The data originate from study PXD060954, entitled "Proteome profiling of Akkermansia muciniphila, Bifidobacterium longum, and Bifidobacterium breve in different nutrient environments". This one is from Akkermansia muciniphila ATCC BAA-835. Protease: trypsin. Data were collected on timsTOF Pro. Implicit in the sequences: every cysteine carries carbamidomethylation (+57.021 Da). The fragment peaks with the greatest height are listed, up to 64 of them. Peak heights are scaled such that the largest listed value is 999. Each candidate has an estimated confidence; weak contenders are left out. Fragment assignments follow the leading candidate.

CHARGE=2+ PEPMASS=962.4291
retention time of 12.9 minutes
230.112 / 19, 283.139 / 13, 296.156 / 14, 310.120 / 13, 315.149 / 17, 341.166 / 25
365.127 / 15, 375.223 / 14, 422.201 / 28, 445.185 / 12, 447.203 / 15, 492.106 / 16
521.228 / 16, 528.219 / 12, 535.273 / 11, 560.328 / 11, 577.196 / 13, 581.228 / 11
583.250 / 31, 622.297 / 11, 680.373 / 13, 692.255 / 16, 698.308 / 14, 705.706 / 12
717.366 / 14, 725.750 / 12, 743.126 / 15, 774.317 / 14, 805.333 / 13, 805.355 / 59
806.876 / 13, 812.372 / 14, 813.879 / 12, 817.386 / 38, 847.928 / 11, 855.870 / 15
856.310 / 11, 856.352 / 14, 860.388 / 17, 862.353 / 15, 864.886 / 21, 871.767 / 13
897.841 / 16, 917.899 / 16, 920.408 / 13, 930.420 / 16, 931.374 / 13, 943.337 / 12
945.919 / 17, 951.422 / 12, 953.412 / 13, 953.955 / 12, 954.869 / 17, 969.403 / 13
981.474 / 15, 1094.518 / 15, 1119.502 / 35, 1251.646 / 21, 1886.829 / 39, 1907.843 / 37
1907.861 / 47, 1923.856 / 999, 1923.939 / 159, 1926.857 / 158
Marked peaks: 1923.856: parent | 805.355: b6 | 1119.502: y12 | 422.201: y3 | 315.149: b2 | 860.388: y17-H2O++ | 953.412: parent-H2O++ | 528.219: b4-NH3 | 951.422: y10
Suggested sequence: WQTEM[Oxidation]LPAGGTDAGAM[Oxidation]QK
Probability: 60%